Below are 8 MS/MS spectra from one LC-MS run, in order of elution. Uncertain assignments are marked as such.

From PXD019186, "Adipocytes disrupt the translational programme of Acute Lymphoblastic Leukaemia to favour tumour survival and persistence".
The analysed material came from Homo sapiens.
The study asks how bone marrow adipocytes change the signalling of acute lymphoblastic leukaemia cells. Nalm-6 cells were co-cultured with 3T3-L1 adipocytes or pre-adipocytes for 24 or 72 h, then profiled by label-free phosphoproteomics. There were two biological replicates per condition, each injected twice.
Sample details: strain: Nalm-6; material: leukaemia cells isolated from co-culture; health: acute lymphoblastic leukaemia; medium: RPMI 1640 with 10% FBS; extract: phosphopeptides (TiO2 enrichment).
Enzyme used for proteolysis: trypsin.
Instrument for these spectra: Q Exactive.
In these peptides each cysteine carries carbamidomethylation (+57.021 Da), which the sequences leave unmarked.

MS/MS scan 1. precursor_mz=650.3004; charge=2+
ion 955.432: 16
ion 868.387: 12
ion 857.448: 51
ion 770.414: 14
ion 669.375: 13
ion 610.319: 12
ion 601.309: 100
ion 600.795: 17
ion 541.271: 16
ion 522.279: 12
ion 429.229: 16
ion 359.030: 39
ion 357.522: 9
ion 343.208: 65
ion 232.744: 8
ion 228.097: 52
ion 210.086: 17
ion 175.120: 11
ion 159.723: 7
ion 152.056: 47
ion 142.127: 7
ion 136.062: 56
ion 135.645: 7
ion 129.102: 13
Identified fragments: 175.120 -> y1; 343.208 -> y3; 868.387 -> y7; 955.432 -> y8; 541.271 -> y5-H3PO4; 669.375 -> y6-H3PO4; 770.414 -> y7-H3PO4; 857.448 -> y8-H3PO4; 429.229 -> y8-H3PO4^2; 522.279 -> y10-H3PO4^2; 228.097 -> b3-H2O; 601.309 -> precursor-H3PO4^2
Interpretation: ASSVSTKES[+79.9663]PAR
Chance of being right: 0.99

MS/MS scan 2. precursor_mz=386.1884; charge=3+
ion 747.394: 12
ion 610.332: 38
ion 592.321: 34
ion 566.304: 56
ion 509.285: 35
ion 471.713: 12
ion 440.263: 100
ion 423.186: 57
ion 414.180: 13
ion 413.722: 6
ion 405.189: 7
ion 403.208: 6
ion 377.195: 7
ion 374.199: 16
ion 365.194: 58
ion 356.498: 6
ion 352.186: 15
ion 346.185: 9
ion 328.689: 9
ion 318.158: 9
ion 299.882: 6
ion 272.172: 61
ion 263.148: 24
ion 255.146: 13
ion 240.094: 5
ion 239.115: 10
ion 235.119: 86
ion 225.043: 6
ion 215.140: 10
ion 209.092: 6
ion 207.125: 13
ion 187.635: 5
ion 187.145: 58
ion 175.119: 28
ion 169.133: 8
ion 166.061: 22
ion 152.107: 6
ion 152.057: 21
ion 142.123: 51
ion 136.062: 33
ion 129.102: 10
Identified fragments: 175.119 -> y1; 272.172 -> y2; 440.263 -> y4; 423.186 -> y7^2; 471.713 -> y8^2; 215.140 -> b2; 255.146 -> y2-NH3; 509.285 -> y5-H3PO4; 610.332 -> y6-H3PO4; 747.394 -> y7-H3PO4; 374.199 -> y7-H3PO4^2; 414.180 -> y7-H2O^2; 187.145 -> a2; 207.125 -> int(PH-CO); 235.119 -> int(PH); 239.115 -> int(HT)
Interpretation: ITPHTS[+79.9663]PAPR
Chance of being right: 0.95

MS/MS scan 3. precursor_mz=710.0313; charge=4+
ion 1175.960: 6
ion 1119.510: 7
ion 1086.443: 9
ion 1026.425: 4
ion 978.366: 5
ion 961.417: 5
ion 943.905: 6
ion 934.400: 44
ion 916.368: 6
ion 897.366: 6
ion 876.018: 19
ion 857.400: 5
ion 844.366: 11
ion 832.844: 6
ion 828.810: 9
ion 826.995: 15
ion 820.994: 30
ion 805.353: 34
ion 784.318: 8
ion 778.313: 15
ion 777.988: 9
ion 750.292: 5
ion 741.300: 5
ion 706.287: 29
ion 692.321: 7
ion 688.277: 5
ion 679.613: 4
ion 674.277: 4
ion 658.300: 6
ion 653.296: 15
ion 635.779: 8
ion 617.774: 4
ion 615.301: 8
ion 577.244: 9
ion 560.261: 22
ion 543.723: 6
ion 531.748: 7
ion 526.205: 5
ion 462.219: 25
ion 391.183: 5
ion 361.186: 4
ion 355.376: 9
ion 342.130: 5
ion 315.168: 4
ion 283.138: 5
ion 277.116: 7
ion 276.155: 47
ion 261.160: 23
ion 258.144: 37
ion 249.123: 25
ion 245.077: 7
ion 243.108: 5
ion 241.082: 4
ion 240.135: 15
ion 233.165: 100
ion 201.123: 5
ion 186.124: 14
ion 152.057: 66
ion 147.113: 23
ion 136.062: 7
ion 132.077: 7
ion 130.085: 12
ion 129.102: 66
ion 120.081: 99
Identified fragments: 147.113 -> y1; 276.155 -> y2; 391.183 -> y3; 462.219 -> y4; 577.244 -> y5; 706.287 -> y6; 805.353 -> y7; 934.400 -> y8; 531.748 -> y9^2; 1119.510 -> y10; 560.261 -> y10^2; 617.774 -> y11^2; 653.296 -> y12^2; 832.844 -> y15^2; 897.366 -> y16^2; 961.417 -> y17^2; 679.613 -> y18^3; 261.160 -> b2; 129.102 -> y1-H2O; 130.085 -> y1-NH3; 258.144 -> y2-H2O; 688.277 -> y6-H2O; 233.165 -> a2; 186.124 -> int(GK); 245.077 -> int(ED); 249.123 -> int(FE-CO); 277.116 -> int(FE); 315.168 -> int(GKE); 120.081 -> imm. F
Interpretation: LFEES[+79.9663]DDKEDEDADGKEVEDADEK
Chance of being right: 0.99

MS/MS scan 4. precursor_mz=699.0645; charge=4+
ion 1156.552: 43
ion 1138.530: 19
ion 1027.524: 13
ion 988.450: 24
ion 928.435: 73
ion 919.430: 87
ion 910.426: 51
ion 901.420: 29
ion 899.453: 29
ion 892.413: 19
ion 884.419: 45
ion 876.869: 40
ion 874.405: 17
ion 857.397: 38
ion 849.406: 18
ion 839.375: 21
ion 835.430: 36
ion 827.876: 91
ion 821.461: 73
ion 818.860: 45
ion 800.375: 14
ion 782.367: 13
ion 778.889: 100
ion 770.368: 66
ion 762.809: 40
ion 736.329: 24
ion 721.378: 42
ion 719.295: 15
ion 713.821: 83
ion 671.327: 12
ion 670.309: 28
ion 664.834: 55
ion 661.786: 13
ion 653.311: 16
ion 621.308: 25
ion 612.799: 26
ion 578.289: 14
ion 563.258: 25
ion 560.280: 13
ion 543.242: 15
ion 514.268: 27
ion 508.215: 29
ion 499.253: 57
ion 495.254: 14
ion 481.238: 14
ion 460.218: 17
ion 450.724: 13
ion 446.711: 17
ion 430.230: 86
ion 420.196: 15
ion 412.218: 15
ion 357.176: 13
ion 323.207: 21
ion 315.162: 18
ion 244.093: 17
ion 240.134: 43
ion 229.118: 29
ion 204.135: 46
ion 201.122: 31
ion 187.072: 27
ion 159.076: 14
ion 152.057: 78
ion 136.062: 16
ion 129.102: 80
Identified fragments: 204.135 -> y2; 430.230 -> y4; 919.430 -> y8; 460.218 -> y8^2; 661.786 -> y11^2; 719.295 -> y12^2; 762.809 -> y13^2; 876.869 -> y15^2; 315.162 -> b3; 412.218 -> b4; 671.327 -> b7; 800.375 -> b8; 857.397 -> b9; 928.435 -> b10; 1156.552 -> b12; 129.102 -> y1-H2O; 499.253 -> y5-H3PO4; 821.461 -> y8-H3PO4; 901.420 -> y8-H2O; 988.450 -> y9-H3PO4; 563.258 -> y10-H3PO4^2; 612.799 -> y11-H3PO4^2; 713.821 -> y13-H3PO4^2; 770.368 -> y14-H3PO4^2; 827.876 -> y15-H3PO4^2; 884.419 -> y16-H3PO4^2; 240.134 -> b2-H2O; 495.254 -> b5-H2O; 782.367 -> b8-H2O; 420.196 -> b9-H2O^2; 910.426 -> b10-H2O; 1138.530 -> b12-H2O; 159.076 -> int(TG); 187.072 -> int(GE); 201.122 -> int(LS); 229.118 -> int(LD); 244.093 -> int(GEG); 323.207 -> int(PPK); 357.176 -> int(GPTT); 543.242 -> int(PTTGEG)
Interpretation: EKGPTTGEGALDLSDVHS[+79.9663]PPKS[+79.9663]PEGK
Chance of being right: 0.99

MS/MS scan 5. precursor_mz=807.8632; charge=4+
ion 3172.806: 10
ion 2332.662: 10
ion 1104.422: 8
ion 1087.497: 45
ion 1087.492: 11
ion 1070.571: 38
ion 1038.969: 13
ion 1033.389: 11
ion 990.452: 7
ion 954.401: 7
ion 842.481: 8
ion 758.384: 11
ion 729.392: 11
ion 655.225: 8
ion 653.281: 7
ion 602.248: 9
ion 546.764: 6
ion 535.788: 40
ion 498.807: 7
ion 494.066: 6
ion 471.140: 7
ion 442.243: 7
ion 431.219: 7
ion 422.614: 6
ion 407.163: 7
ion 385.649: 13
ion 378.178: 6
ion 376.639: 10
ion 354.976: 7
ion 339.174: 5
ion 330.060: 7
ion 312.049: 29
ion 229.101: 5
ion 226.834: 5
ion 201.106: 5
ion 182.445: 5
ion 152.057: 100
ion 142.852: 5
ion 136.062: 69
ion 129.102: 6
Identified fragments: 442.243 -> y4; 729.392 -> y7; 842.481 -> y8; 1070.571 -> y10; 535.788 -> y10^2; 990.452 -> y19^2; 1038.969 -> y20^2; 1087.497 -> y21^2; 385.649 -> b7^2; 954.401 -> b9; 129.102 -> y1-H2O; 471.140 -> b4-H2O; 655.225 -> b6-H2O; 376.639 -> b7-H2O^2
Interpretation: S[+79.9663]PHSPSPIATPPSQSSSCSDAPMLSTVHSAK
Chance of being right: 0.50
Next best: SPHS[+79.9663]PSPIATPPSQSSSCSDAPMLSTVHSAK (0.35)
The site of the modification is ambiguous.

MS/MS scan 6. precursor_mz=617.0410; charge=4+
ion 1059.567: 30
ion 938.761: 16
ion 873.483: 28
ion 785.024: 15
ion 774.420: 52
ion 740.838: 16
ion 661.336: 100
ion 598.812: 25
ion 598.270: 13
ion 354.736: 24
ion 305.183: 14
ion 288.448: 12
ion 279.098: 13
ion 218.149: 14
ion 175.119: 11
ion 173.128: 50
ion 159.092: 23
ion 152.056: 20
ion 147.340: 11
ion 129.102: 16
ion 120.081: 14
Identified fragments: 218.149 -> y2; 305.183 -> y3; 661.336 -> y7; 774.420 -> y8; 873.483 -> y9; 1059.567 -> y10; 598.812 -> y11^2; 129.102 -> y1-H2O; 173.128 -> a2; 159.092 -> imm. W
Interpretation: LSSESHHGGS[+79.9663]PIHWVLPAGMSAK
Chance of being right: 0.45
Next best: LS[+79.9663]SESHHGGSPIHWVLPAGMSAK (0.25); LSS[+79.9663]ESHHGGSPIHWVLPAGMSAK (0.10); LSSES[+79.9663]HHGGSPIHWVLPAGMSAK (0.10)
The site of the modification is ambiguous.

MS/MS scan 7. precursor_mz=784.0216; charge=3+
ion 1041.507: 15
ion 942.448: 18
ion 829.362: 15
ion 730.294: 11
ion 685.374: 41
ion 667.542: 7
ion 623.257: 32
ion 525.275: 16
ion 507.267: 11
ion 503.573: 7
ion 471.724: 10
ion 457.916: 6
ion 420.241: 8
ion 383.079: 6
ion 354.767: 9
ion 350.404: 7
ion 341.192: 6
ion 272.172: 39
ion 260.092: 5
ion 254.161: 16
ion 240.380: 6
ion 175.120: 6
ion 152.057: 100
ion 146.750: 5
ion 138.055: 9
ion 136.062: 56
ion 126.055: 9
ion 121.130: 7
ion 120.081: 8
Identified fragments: 175.120 -> y1; 272.172 -> y2; 623.257 -> y5; 254.161 -> b2; 730.294 -> b6; 829.362 -> b7; 942.448 -> b8; 471.724 -> b8^2; 1041.507 -> b9; 341.192 -> y3-H3PO4; 525.275 -> y5-H3PO4; 420.241 -> b4-H3PO4
Interpretation: RPPS[+79.9663]PDVIVLSDNEQPSS[+79.9663]PR
Chance of being right: 0.95

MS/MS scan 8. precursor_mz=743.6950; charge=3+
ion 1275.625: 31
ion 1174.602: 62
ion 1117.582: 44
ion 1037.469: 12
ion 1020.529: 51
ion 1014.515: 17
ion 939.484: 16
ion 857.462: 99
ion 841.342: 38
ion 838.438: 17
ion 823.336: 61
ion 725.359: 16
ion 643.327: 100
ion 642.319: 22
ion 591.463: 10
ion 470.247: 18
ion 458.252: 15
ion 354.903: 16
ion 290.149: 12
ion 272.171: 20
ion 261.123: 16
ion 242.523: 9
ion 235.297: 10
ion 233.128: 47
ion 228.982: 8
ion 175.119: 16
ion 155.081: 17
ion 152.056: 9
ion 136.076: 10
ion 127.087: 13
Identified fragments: 175.119 -> y1; 272.171 -> y2; 458.252 -> y3; 643.327 -> y5; 857.462 -> y7; 1020.529 -> y8; 1117.582 -> y9; 1174.602 -> y10; 1275.625 -> y11; 841.342 -> b7; 642.319 -> b6-H3PO4; 823.336 -> b7-H2O; 1037.469 -> b9-H2O; 1014.515 -> b10-H3PO4; 127.087 -> int(GP-CO); 155.081 -> int(GP); 233.128 -> int(PY-CO); 261.123 -> int(PY); 136.076 -> imm. Y
Interpretation: RTSS[+79.9663]LDTITGPYLTGQWPR
Chance of being right: 0.40
Next best: RTS[+79.9663]SLDTITGPYLTGQWPR (0.40); RT[+79.9663]SSLDTITGPYLTGQWPR (0.20)
The site of the modification is ambiguous.